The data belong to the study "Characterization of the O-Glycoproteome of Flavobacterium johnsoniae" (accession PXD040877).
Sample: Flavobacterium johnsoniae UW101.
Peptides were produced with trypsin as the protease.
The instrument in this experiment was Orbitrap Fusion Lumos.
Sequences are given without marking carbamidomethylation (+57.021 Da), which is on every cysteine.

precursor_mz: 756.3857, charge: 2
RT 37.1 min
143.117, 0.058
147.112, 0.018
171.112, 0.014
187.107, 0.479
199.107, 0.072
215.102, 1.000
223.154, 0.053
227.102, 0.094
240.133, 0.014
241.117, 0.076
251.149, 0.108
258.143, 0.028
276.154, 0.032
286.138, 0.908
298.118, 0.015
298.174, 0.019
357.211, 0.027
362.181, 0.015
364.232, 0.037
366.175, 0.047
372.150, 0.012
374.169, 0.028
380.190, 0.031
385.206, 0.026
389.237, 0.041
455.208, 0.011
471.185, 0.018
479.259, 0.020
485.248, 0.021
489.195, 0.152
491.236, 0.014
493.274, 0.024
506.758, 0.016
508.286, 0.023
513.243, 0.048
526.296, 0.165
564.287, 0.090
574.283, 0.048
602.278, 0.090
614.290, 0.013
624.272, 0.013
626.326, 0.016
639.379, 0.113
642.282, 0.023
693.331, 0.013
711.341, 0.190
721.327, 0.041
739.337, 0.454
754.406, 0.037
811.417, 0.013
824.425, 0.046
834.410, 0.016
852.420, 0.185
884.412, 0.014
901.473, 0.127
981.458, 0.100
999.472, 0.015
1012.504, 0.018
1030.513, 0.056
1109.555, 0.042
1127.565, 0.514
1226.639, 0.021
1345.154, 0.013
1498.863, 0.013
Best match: DVAVPEFDLHIEK - 99%
Intensity explained: 84%; Cleavages seen: 11 of 12; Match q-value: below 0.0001; Source protein: Smr domain-containing protein (Fjoh_2509, A5FGY8); Location: 86-98; Organism: Flavobacterium johnsoniae
Peak annotations: b2 = 215.102, b3 = 286.138, y9 = 1127.565, a2 = 187.107, int. PEFDLH = 739.337, y4 = 526.296, int. PEFD = 489.195, y7 = 901.473, y5 = 639.379, int. LH = 251.149, int. PE = 227.102, int. PEFDL = 602.278, y9(2+) = 564.287, int. PE-28 = 199.107, int. VA-28 = 143.117, y8 = 1030.513, int. LH-28 = 223.154, int. FDLH = 513.243, int. DLH = 366.175, y9-18 = 1109.555, y3 = 389.237, int. LHI = 364.232, y6 = 754.406, y2 = 276.154, int. HIE = 380.190, int. PEF = 374.169, a3 = 258.143, a4 = 357.211, b4 = 385.206, int. LHIE = 493.274, y4-18 = 508.286, y10 = 1226.639, int. DLHI = 479.259, y8-18 = 1012.504, y1 = 147.112, y8-18(2+) = 506.758, int. HIE-18 = 362.181, int. VA = 171.112